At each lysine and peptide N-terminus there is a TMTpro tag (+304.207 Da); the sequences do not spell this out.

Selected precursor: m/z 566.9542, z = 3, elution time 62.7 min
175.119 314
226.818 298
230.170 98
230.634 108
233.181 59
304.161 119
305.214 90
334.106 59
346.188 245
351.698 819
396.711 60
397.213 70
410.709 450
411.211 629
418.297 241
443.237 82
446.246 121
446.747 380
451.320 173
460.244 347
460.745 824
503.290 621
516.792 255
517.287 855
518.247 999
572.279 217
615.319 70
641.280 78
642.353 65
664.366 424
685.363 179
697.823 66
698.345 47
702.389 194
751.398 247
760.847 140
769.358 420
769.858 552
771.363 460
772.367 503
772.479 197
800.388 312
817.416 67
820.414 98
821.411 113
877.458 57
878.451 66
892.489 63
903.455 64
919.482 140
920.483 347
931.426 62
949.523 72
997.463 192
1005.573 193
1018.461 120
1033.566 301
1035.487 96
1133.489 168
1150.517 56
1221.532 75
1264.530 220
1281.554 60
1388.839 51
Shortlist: {"LMDSMDLERER": "99%"}
Elemental formula: C63[13C]7H120N18[15N]2O24S2; Calculated monoisotopic mass: 1697.8401 Da; Precursor mass error: +0.4 ppm; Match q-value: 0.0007; Protein match: Large ribosomal subunit assembly factor BipA (typA, Q6MRF0); Residues: 45-55; Species: Bdellovibrio bacteriovorus; Measured neutral mass: 1697.841 Da; Order not shown by the fragments: L7-E8
Peak assignments: 175.119 is y1+ | 304.161 is y2+ | 230.634 is y3++ | 702.389 is y5+ | 351.698 is y5++ | 817.416 is y6+ | 1035.487 is y8+ | 518.247 is y8++ | 1150.517 is y9+ | 1281.554 is y10+ | 641.280 is y10++ | 418.297 is b1+ | 664.366 is b3+ | 751.398 is b4+ | 997.463 is b6+ | 698.345 is b9++ | 443.237 is y3-NH3+ | 572.279 is y4-NH3+ | 685.363 is y5-NH3+ | 800.388 is y6-NH3+ | 931.426 is y7-NH3+ | 1018.461 is y8-NH3+ | 1133.489 is y9-NH3+ | 1264.530 is y10-NH3+ | 334.106 is int(MDS) | 305.214 is intact tag

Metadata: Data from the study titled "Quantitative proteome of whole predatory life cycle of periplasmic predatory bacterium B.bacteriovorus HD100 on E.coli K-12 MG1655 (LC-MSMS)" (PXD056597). Organism of origin: Bdellovibrio bacteriovorus HD100. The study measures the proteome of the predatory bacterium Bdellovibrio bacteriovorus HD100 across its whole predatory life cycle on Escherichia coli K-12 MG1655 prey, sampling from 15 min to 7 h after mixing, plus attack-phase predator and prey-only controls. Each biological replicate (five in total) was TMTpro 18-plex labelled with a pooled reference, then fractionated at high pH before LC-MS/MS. Cell pellets boiled in SDS/DTT, SP3 cleanup, trypsin digestion, TMTpro 18-plex labelling with pooled reference, high-pH reversed-phase prefractionation into 9 pools, nano-LC C18 DDA on Orbitrap with HCD. Conditions of this sample: strain: HD100 and K-12 MG1655; material: cell pellet; genotype: wild type; medium: Ca/HEPES buffer. Digestion was done with trypsin. The measurements were made on Orbitrap Fusion Lumos.